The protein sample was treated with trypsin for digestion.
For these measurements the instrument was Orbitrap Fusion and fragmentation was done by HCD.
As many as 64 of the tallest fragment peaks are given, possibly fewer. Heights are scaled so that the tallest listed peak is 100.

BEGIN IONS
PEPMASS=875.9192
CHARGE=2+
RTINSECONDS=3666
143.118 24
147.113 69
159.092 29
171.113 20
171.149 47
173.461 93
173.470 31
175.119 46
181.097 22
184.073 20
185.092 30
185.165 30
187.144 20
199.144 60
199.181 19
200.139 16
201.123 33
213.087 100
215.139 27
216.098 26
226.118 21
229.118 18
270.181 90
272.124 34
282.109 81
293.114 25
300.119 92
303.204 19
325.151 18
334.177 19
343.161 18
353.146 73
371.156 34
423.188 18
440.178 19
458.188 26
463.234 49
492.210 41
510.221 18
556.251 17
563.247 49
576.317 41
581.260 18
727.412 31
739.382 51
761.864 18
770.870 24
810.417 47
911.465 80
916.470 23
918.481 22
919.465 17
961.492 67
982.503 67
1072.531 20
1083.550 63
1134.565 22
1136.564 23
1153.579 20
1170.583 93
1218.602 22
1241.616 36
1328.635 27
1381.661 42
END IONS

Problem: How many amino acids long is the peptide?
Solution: Peptide length = 17 residues.

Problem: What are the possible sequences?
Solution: [Gln->pyro-Glu]-QVPDSASTATAYLC[Carbamidomethyl]GVK
Assignment confidence: 99%
Competing matches: none found

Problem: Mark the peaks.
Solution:
mz,ion
147.113,y1
303.204,y3
463.234,y4
576.317,y5
739.382,y6
810.417,y7
911.465,y8
982.503,y9
1083.550,y10
1170.583,y11
1241.616,y12
770.870,y15++
423.188,b4
510.221,b5
581.260,b6
761.864,y15-H2O++
492.210,b5-H2O
563.247,b6-H2O
282.109,int(PDS-H2O)
300.119,int(PDS)
371.156,int(PDSA)
458.188,int(PDSAS)

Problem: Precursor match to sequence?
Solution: Compared with the calculated m/z (875.9195), the error amounts to -0.3 ppm.

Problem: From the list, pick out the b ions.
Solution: b4, b5 and b6.

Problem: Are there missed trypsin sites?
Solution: Zero missed sites.